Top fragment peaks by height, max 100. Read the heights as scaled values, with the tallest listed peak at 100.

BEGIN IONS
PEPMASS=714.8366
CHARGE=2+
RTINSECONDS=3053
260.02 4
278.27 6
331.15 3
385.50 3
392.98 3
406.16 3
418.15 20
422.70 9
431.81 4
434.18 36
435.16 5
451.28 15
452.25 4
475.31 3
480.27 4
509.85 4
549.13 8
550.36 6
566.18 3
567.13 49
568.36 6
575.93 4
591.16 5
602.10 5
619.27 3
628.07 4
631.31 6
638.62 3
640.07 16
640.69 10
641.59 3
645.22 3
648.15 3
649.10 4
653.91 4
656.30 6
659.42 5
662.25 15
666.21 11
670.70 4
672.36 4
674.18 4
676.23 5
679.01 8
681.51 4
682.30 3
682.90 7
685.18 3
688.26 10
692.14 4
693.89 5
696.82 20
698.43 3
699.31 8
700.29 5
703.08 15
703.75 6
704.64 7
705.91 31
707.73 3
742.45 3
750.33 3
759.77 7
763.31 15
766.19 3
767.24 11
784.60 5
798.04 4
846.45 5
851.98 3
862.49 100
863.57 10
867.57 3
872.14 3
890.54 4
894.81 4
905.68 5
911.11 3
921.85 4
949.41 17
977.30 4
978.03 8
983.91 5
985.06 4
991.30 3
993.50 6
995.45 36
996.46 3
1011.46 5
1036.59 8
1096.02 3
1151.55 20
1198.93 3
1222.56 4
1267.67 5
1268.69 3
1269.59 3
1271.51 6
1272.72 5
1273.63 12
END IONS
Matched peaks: 392.98 y3, 567.13 y5, 666.21 y6, 767.24 y7, 995.45 y9, 434.18 b1, 662.25 b3, 763.31 b4, 862.49 b5, 949.41 b6, 1036.59 b7, 1151.55 b8, 260.02 y2-H2O, 549.13 y5-H2O, 648.15 y6-H2O, 977.30 y9-H2O, 406.16 a1, 705.91 precursor-H2O^2, 435.16 b1 isotope, 863.57 b5 isotope, 996.46 y9 isotope
Likeliest peptide: [TMTpro]-EPMTVSSDQM
Probability correct: 99%
Mods: a TMTpro tag on the N-terminus | Calculated monoisotopic mass: 1427.6597 Da | Bond coverage: 7 of 9 | Protein: Carbonic anhydrase 3 (Ca3, P16015) | Location: 213-222 | Protein's organism: Mus musculus | Termini: one end was not made by the enzyme | Order taken from the database: P2-M3, Q9-M10

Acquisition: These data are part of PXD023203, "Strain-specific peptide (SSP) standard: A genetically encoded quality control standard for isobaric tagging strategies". Sample source (organism): Mus musculus. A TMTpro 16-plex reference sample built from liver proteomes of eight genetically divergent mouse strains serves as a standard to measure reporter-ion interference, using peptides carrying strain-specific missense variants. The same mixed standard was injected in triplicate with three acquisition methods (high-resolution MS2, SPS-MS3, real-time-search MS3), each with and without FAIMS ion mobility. The sample: material: liver; mixed channels: liver from 8 mouse strains (129S1/SvImJ, A/J, C57BL/6J, CAST/EiJ, NOD/ShiLtJ, NZO/HlLtJ, PWK/PhJ, WSB/EiJ). Digest: trypsin. Fragmentation: CID; instrument: Orbitrap Eclipse. Fragment tolerance: 0.5 m/z.